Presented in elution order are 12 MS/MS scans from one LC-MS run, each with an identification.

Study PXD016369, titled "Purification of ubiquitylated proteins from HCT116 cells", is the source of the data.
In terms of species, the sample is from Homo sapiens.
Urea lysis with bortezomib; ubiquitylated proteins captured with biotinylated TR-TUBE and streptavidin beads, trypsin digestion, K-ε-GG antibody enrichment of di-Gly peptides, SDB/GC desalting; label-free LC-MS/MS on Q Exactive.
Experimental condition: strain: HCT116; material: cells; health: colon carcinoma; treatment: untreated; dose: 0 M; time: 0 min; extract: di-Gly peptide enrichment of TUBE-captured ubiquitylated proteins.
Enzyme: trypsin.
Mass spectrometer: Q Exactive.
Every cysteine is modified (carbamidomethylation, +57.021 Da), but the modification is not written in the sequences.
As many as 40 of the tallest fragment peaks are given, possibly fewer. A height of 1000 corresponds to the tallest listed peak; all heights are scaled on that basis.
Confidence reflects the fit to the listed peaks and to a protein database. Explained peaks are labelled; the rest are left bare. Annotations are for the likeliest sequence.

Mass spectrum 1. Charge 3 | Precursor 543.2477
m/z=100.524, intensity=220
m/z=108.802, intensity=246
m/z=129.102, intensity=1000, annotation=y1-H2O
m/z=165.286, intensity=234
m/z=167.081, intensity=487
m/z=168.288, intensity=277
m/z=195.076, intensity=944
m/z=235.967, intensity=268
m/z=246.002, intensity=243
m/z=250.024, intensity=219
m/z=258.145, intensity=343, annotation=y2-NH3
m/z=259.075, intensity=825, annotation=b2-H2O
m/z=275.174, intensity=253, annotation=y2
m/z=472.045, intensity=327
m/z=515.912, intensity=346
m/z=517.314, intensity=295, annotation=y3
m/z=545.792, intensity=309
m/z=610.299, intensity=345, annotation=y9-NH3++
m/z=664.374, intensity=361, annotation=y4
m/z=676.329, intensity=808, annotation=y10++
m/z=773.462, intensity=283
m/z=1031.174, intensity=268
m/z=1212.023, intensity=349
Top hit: EM(ox)DEEDKAFK(gg)QK
Confidence in the match: fairly high
Alternatives: -

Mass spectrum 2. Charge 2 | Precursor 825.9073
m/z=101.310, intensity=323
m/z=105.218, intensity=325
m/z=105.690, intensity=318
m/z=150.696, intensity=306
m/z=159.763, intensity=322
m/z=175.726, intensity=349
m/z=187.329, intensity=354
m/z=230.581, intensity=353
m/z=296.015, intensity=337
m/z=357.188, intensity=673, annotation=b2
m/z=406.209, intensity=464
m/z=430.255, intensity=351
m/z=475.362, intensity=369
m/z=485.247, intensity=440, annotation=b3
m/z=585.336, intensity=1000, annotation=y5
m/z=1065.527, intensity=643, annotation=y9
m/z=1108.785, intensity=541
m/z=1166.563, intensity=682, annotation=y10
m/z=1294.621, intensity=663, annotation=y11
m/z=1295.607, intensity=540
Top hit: NK(gg)QTYSTEPNNLK
Confidence in the match: fairly high
Alternatives: -

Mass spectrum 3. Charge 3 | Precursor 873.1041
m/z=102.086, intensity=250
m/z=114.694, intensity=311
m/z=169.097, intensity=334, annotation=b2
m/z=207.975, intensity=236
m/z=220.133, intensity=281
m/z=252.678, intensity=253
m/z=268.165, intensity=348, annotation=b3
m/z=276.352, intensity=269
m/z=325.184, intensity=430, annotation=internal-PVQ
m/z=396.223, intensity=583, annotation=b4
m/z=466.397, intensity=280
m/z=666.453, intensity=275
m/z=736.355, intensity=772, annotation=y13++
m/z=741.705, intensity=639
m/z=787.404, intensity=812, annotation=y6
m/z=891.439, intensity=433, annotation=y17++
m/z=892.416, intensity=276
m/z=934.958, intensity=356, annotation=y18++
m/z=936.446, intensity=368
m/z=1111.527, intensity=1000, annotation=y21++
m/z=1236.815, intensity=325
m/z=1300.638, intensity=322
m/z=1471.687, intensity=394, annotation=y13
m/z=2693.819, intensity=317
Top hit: APVQPQQSPAAAPGGTDEKPSGK(gg)ER
Confidence in the match: fairly high
Alternatives: -

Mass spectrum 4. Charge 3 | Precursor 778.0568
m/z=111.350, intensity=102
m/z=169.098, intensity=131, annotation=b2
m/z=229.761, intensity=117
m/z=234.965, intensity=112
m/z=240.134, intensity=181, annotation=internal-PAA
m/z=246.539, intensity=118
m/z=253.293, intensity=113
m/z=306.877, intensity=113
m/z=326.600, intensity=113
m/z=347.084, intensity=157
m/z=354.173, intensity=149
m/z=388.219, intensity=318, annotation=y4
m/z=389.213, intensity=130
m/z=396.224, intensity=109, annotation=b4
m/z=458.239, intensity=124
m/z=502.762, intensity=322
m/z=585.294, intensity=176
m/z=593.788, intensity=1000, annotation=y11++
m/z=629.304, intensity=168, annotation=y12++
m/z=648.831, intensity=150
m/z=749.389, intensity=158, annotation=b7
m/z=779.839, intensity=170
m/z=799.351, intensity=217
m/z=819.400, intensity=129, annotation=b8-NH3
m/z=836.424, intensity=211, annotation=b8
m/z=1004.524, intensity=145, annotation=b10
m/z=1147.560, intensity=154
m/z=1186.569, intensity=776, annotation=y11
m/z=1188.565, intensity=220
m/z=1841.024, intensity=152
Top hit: APVQPQQSPAAAPGGTDEK(gg)PSGK
Confidence in the match: fairly high
Alternatives: -

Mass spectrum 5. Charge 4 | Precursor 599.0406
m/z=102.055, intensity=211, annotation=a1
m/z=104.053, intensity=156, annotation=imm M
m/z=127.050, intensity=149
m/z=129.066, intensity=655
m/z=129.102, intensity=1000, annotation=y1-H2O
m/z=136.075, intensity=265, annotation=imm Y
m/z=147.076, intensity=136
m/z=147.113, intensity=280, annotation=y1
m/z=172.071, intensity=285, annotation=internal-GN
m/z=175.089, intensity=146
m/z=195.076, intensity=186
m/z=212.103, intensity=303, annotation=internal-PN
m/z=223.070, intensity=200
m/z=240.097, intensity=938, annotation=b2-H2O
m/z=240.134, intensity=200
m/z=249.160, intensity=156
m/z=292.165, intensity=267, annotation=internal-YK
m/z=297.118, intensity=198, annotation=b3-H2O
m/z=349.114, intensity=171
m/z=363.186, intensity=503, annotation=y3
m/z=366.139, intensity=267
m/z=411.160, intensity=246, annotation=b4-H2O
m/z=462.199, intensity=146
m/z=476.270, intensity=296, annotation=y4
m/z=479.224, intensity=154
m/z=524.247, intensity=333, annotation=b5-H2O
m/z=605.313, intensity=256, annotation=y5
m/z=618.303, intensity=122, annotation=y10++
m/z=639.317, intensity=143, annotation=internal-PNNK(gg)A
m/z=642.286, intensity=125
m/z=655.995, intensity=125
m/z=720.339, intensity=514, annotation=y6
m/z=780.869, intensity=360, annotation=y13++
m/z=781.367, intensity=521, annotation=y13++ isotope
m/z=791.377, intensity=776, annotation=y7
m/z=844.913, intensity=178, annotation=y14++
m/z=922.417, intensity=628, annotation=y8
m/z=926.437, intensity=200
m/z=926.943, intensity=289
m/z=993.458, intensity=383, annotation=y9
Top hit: EQGNIYKPNNK(gg)AMADELSEK
Confidence in the match: fairly high
Alternatives: EQGNIYK(gg)PNNKAMADELSEK, very low
The fragments leave the site open.

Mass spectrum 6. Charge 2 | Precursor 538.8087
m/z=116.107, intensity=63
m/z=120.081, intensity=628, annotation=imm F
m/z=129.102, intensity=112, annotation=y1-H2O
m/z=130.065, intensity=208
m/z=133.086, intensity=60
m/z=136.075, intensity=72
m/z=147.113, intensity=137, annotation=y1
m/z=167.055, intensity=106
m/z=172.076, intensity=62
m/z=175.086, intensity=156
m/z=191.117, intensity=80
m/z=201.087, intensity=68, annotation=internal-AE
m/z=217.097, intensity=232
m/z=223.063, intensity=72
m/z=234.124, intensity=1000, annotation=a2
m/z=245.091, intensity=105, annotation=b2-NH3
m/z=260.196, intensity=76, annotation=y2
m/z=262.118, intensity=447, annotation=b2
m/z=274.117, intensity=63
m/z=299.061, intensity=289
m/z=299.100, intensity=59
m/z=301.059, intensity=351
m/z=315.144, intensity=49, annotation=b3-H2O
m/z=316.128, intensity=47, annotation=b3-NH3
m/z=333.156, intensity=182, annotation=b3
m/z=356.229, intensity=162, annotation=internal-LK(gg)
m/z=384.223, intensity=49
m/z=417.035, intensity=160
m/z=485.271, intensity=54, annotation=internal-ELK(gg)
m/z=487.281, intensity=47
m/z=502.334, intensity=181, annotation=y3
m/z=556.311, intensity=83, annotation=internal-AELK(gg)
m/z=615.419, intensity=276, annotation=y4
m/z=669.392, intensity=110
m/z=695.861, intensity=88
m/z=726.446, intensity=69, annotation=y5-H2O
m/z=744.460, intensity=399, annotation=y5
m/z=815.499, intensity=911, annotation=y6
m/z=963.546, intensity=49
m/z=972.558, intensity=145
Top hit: NFAELK(gg)IK
Confidence in the match: high
Alternatives: -

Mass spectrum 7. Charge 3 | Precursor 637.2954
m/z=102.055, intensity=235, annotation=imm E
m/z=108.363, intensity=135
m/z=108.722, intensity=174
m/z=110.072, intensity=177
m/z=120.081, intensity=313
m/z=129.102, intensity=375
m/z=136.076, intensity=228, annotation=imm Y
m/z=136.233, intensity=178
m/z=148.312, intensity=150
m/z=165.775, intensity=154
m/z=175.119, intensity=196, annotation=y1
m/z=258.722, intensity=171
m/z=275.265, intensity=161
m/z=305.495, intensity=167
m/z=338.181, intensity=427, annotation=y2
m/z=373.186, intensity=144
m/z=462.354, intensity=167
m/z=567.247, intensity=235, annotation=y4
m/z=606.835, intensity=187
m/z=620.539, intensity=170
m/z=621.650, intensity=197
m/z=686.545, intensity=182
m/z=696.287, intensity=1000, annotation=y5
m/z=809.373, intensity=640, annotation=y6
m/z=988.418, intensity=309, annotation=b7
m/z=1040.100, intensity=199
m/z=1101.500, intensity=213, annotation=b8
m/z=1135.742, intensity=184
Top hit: K(gg)QETEEELIENDYR
Confidence in the match: fairly high
Alternatives: -

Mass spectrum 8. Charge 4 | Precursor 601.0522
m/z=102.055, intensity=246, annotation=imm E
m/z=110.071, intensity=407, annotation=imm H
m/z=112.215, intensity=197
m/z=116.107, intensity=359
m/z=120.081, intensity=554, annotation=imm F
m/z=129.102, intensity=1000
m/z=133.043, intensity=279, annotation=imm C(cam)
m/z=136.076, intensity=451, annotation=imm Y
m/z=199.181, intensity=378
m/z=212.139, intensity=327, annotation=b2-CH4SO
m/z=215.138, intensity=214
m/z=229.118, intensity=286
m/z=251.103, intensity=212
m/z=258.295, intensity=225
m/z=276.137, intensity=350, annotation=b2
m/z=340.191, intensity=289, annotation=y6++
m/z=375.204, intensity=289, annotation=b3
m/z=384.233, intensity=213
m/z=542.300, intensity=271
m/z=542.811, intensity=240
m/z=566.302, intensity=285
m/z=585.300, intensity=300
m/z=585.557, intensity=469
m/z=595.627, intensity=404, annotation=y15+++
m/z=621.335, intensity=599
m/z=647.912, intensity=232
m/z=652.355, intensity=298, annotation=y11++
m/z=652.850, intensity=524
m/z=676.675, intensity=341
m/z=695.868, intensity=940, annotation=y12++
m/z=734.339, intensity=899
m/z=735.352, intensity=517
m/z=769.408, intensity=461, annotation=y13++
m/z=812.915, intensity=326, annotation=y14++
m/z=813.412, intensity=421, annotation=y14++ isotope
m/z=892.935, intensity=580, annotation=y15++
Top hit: M(ox)KVELCSFSGYKIYPGHGRR
Confidence in the match: fairly high
Alternatives: -

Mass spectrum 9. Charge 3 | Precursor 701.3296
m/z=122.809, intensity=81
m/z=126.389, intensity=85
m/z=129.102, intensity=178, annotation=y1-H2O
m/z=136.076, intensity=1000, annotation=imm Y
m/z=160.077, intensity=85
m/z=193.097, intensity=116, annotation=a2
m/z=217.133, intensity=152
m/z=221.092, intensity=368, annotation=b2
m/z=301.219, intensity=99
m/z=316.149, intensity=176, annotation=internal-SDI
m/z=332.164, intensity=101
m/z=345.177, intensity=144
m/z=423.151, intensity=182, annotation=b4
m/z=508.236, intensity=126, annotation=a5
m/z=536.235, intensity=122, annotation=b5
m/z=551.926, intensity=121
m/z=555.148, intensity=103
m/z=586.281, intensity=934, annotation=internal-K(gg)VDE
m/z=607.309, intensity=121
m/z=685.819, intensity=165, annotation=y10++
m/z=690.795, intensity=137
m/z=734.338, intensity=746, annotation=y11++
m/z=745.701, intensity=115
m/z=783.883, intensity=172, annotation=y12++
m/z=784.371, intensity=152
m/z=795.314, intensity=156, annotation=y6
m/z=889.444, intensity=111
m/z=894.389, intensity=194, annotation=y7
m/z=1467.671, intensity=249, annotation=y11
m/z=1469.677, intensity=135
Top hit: YGSDIVPFSK(gg)VDEEQM(ox)K
Confidence in the match: fairly high
Alternatives: -

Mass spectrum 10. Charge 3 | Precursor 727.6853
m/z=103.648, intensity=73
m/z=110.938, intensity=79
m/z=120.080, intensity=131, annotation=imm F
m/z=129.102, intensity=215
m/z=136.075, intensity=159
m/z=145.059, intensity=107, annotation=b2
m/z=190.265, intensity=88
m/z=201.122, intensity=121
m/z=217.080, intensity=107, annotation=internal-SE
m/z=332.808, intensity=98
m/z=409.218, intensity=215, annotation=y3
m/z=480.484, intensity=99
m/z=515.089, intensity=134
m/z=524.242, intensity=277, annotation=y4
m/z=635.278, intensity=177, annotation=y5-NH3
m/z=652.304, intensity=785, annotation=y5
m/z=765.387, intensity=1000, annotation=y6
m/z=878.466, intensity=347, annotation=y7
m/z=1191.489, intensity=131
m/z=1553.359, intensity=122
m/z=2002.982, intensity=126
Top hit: GSSK(gg)QQSEEDLLLQDFSR
Confidence in the match: fairly high
Alternatives: -

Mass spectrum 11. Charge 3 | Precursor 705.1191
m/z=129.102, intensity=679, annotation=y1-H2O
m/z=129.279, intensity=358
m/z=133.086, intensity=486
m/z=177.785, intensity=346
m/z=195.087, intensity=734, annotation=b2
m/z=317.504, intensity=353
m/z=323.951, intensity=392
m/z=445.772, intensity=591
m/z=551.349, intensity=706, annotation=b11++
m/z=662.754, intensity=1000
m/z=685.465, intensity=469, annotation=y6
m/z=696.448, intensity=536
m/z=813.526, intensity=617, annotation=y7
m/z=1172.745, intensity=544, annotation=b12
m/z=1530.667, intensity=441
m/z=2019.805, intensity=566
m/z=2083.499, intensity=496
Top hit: GHLLGRLAAIVAKQVLLGRK
Confidence in the match: fairly high
Alternatives: -

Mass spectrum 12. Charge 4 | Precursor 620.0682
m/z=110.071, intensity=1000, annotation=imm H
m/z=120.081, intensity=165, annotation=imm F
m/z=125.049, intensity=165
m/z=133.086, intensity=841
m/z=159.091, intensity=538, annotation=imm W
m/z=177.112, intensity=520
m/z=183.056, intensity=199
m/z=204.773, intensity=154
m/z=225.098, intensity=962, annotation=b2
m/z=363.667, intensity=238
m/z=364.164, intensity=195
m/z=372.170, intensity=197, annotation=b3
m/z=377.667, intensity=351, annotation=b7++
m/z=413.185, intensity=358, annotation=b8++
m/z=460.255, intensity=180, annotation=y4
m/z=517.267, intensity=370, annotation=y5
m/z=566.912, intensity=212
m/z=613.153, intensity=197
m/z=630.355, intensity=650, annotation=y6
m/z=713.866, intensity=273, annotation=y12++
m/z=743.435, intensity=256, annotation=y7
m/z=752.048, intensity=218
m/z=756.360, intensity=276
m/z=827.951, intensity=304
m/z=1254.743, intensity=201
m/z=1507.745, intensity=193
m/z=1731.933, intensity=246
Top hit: SHFASSHALICISHWILGIGDR
Confidence in the match: fairly high
Alternatives: -